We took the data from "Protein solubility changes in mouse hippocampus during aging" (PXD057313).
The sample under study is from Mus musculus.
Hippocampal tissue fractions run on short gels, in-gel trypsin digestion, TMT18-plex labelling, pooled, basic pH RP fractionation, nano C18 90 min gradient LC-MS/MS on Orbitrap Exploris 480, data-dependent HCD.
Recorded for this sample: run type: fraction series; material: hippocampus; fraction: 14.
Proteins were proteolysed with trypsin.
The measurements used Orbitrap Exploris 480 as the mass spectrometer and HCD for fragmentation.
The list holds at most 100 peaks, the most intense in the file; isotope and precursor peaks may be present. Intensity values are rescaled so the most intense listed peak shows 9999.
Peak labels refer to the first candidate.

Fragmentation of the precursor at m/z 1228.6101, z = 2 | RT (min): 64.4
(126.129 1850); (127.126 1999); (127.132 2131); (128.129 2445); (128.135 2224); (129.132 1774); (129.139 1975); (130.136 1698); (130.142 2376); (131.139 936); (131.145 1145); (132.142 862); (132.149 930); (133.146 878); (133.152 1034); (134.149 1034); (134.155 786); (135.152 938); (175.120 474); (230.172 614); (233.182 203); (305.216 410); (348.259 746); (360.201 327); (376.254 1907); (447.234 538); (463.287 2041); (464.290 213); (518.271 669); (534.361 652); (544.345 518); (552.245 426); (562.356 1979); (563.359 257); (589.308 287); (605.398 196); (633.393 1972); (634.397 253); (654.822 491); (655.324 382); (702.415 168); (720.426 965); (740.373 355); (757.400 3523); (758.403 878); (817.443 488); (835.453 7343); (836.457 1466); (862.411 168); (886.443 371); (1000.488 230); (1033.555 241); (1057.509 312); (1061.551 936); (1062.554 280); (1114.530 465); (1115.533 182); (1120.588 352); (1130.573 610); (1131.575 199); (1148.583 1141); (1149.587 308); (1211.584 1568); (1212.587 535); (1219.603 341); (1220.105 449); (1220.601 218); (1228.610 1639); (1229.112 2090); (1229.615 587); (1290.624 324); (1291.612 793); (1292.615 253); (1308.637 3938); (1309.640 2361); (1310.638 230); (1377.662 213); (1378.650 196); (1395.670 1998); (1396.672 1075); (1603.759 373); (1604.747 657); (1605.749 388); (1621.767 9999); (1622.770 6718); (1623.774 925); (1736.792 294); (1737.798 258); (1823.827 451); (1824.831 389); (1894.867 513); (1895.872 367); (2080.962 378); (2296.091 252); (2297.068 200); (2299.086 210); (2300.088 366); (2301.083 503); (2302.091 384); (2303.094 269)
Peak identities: 175.12 y1+, 360.20 y3+, 447.23 y4+, 518.27 y5+, 589.31 y6+, 757.40 y8+, 886.44 y9+, 1000.49 y10+, 1057.51 y11+, 1114.53 y12+, 1211.58 y13+, 1308.64 y14+, 654.82 y14++, 1395.67 y15+, 1621.77 y17+, 1736.79 y18+, 1823.83 y19+, 1894.87 y20+, 2080.96 y22+, 376.25 b1+, 463.29 b2+, 562.36 b3+, 633.39 b4+, 720.43 b5+, 835.45 b6+, 1061.55 b8+, 1148.58 b9+, 740.37 y8-NH3+, 1290.62 y14-H2O+, 1291.61 y14-NH3+, 1377.66 y15-H2O+, 1603.76 y17-H2O+, 1604.75 y17-NH3+, 544.35 b3-H2O+, 702.42 b5-H2O+, 817.44 b6-H2O+, 1130.57 b9-H2O+, 348.26 a1+, 534.36 a3+, 605.40 a4+, 1033.56 a8+, 1120.59 a9+, 1219.60 parent-H2O++, 1228.61 parent++, 552.25 internal-PPGGNE, 305.22 whole tag, 126.13 reporter, 127.13 reporter, 127.13 reporter, 128.13 reporter, 128.14 reporter, 129.13 reporter, 129.14 reporter, 130.14 reporter, 130.14 reporter, 131.14 reporter, 131.15 reporter, 132.14 reporter, 132.15 reporter, 133.15 reporter, 133.15 reporter, 134.15 reporter, 134.16 reporter, 135.15 reporter, 464.29 b2+ 13C, 563.36 b3+ 13C, 634.40 b4+ 13C, 655.32 y14++ 13C, 758.40 y8+ 13C, 836.46 b6+ 13C, 1062.55 b8+ 13C, 1115.53 y12+ 13C, 1131.58 b9-H2O+ 13C, 1149.59 b9+ 13C, 1212.59 y13+ 13C, 1220.11 parent-H2O++ 13C, 1220.60 parent-H2O++ 13C2, 1229.11 parent++ 13C, 1229.62 parent++ 13C2, 1292.62 y14-NH3+ 13C, 1309.64 y14+ 13C, 1310.64 y14+ 13C2, 1396.67 y15+ 13C, 1605.75 y17-NH3+ 13C, 1622.77 y17+ 13C, 1623.77 y17+ 13C2, 1737.80 y18+ 13C, 1824.83 y19+ 13C, 1895.87 y20+ 13C
Peptide call: (+304.21)-ASVASDPESPPGGNEPAAASGQR
P(correct): 99%
Modified residues: a TMTpro tag on the N-terminus
Chemical formula: C95[13C]7H163N29[15N]2O39
Precursor error: +6.4 ppm
Share of listed intensity explained: 97%
Bonds covered: 19 of 22
Protein match: mRNA cap guanine-N(7) methyltransferase (Rnmt, Q9D0L8)
Taxon: Mus musculus
Observed mass: 2455.206 Da
Order not fixed by the main ion series: P7-E8, P16-A17, G21-Q22